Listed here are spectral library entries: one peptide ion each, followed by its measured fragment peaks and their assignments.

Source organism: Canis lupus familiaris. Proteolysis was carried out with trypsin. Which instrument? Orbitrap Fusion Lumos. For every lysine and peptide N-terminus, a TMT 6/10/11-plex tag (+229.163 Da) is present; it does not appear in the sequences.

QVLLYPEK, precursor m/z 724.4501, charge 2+
> 104.211 37
> 104.353 34
> 109.099 41
> 117.961 48
> 120.081 40
> 133.086 219
> 140.035 51
> 163.690 53
> 172.047 52
> 173.150 78
> 175.119 107
> 183.150 57
> 188.159 57
> 230.170 1000 intact tag
> 237.585 62
> 248.180 99
> 301.244 74
> 307.517 61
> 329.239 181
> 358.229 513 b(1)
> 362.591 58
> 367.123 78
> 367.483 72
> 376.276 564 y(1)
> 442.322 136
> 457.297 470 b(2)
> 477.324 119
> 556.367 149
> 564.359 130
> 570.382 555 b(3)
> 570.737 59
> 573.392 98
> 602.372 849 y(3)
> 609.314 79
> 647.393 102
> 655.471 92 a(4)
> 663.039 127
> 675.878 72
> 683.466 542 b(4)
> 684.425 301
> 704.417 138
> 722.394 77
> 765.435 421 y(4)
> 769.509 87
> 818.537 132 a(5)
> 830.499 69
> 846.530 299 b(5)
> 878.520 210 y(5)
> 911.598 86
> 991.602 189 y(6)
> 1090.674 114 y(7)
> 1144.944 70
> 1290.762 117
> 1292.785 69
Estimated probability: 99%

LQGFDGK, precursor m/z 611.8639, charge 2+
> 110.071 60
> 113.465 27
> 125.111 32
> 136.076 46
> 141.767 34
> 151.032 30
> 151.067 30
> 158.605 38
> 166.477 36
> 168.267 39
> 173.149 63
> 175.118 50
> 186.153 58
> 206.876 46
> 213.159 39
> 230.170 1000 intact tag
> 258.423 40
> 277.267 47
> 286.793 46
> 315.259 302 a(1)
> 325.206 47
> 343.254 393 b(1)
> 356.420 44
> 358.229 53
> 369.726 49
> 375.057 55
> 376.276 224 y(1)
> 412.484 47
> 430.278 58
> 433.297 725 y(2)
> 471.313 272 b(2)
> 472.619 45
> 473.328 75
> 528.336 116 b(3)
> 548.325 150 y(3)
> 647.408 83 a(4)
> 675.405 76 b(4)
> 695.395 91 y(4)
> 752.415 321 y(5)
> 752.702 52
> 790.432 500 b(5)
> 863.447 176 y(6)-NH3
> 865.465 112
> 880.474 179 y(6)
> 993.557 211
> 1050.585 78
> 1064.596 191
> 1067.605 551
Estimated probability: 99%

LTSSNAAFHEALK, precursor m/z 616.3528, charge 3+
> 107.513 49
> 110.071 604 immonium H
> 115.138 44
> 118.169 54
> 118.923 48
> 120.080 242 immonium F
> 140.096 60
> 141.439 54
> 143.031 59
> 143.638 61
> 144.896 55
> 146.365 58
> 153.446 57
> 175.119 106
> 188.992 65
> 197.035 61
> 199.069 71
> 209.254 72
> 230.170 602 intact tag
> 239.114 84 int. HE-CO
> 248.181 146
> 267.108 165 int. HE
> 285.135 98 int. FH
> 304.134 81
> 315.260 84 a(1)
> 328.346 72
> 329.370 74
> 343.254 221 b(1)
> 357.704 129
> 376.276 785 y(1)
> 393.714 80
> 413.752 122 y(5)(2+)
> 414.179 126 int. FHE
> 487.288 121 y(6)(2+)
> 489.360 448 y(2)
> 493.318 76
> 517.315 94
> 531.331 149 b(3)
> 545.274 114
> 560.397 1000 y(3)
> 565.814 111
> 579.810 190 b(9)(2+)
> 600.354 108 b(4)-H2O
> 607.325 77
> 607.383 245
> 618.366 98 b(4)
> 644.332 180 b(10)(2+)
> 649.374 89
> 671.432 118 y(4)-H2O
> 671.593 86
> 689.441 923 y(4)
> 732.410 516 b(5)
> 803.446 918 b(6)
> 826.500 333 y(5)
> 838.718 79
> 846.494 143 a(7)
> 846.966 86
> 874.484 887 b(7)
> 973.567 105 y(6)
> 993.559 136 a(8)
> 1021.552 697 b(8)
Estimated probability: 99%